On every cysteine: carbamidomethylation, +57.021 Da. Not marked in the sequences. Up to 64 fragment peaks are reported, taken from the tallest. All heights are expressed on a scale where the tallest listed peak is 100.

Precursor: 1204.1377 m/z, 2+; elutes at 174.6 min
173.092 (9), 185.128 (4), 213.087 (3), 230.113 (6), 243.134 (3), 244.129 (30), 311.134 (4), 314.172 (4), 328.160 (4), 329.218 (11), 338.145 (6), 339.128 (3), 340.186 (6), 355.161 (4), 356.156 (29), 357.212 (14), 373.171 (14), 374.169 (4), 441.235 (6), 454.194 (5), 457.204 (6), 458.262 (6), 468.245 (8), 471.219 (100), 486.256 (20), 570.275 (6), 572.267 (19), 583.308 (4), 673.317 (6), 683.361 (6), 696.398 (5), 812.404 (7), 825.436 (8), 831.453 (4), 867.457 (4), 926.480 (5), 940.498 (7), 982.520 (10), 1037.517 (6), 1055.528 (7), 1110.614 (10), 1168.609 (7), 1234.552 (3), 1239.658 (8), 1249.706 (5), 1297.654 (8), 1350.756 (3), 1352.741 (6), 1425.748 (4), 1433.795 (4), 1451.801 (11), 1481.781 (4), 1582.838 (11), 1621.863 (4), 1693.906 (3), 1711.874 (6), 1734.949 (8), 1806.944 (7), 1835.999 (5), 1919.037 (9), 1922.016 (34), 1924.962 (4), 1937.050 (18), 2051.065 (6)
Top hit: TAAIEPLETEIEKPVITTPGSNP - 99%
Mods: none; Formula: C106H175N25O38; Error: +3.3 ppm; Intensity explained: 85%; Backbone bonds with an ion: 18 of 22; Observed mass: 2406.261 Da; Stretches of unproven order: T1-A2, P14-V15, G20-S21, N22-P23
Ions assigned:
  471.22 y5
  1922.02 y18
  244.13 b3
  356.16 y4-H2O
  486.26 b5
  572.27 y6
  1937.05 b18
  357.21 b4
  1582.84 y15
  329.22 a4
  982.52 y10
  1110.61 y11
  1919.04 b18-H2O
  173.09 b2
  468.25 b5-H2O
  1239.66 y12
  1734.95 b16
  1297.65 b12
  825.44 b8
  1806.94 y17-H2O
  1168.61 b11
  1055.53 b10
  1711.87 y16
  570.28 internal-PLETE
  441.24 internal-PLET
  2051.07 y19
  458.26 a5
  1352.74 y13
  340.19 internal-IEP
  683.36 internal-PLETEI
  1037.52 b10-H2O
  673.32 y7
  230.11 y2
  926.48 b9
  696.40 b7
  1836.00 b17
  454.19 y5-NH3
  314.17 internal-AIE
  1481.78 y14
  374.17 y4
  185.13 internal-AI
  867.46 y9-H2O
  1425.75 b13
  583.31 b6
  1621.86 b15
  243.13 internal-IE
  213.09 y2-NH3

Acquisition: Sample details: organism: Synechococcus; treatment: cyanophage infection. The digest was prepared with trypsin. Mass spectrometer Q Exactive, fragmentation HCD.